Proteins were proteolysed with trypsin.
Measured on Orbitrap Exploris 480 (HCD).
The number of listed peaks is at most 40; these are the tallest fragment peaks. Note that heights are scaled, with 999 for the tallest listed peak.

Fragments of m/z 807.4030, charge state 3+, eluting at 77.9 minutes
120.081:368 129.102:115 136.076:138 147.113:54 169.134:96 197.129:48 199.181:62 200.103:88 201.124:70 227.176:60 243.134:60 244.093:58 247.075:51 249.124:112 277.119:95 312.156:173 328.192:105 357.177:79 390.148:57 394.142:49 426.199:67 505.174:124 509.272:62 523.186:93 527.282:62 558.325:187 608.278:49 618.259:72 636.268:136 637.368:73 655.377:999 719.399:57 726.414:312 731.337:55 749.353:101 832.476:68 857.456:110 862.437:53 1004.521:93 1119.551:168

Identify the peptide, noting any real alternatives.
- EFMDIILENPVDFMAPPGGSIK (firm)

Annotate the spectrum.
147.113 y1 +K
558.325 y6
655.377 y7 +P
328.192 y7^2
726.414 y8 +A
857.456 y9 +M
1004.521 y10 +F
1119.551 y11 +D
277.119 b2 +EF
523.186 b4 +MD
636.268 b5 +I
749.353 b6 +I
862.437 b7 +L
129.102 y1-H2O
637.368 y7-H2O
390.148 b3-H2O
505.174 b4-H2O
618.259 b5-H2O
731.337 b6-H2O
249.124 a2
608.278 a5
169.134 int(PV-CO)
197.129 int(PV)
199.181 int(II-CO)
201.124 int(SI)
227.176 int(II)
243.134 int(LE)
244.093 int(EN)
247.075 int(MD)
312.156 int(PVD)
357.177 int(LEN)
394.142 int(FMD)
426.199 int(NPVD)
509.272 int(PPGGSI)
120.081 Imm-F

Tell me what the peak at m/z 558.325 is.
m/z 558.325 corresponds to y6, i.e. the last 6 residues (PGGSIK), charge 1+.

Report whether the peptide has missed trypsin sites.
None were missed.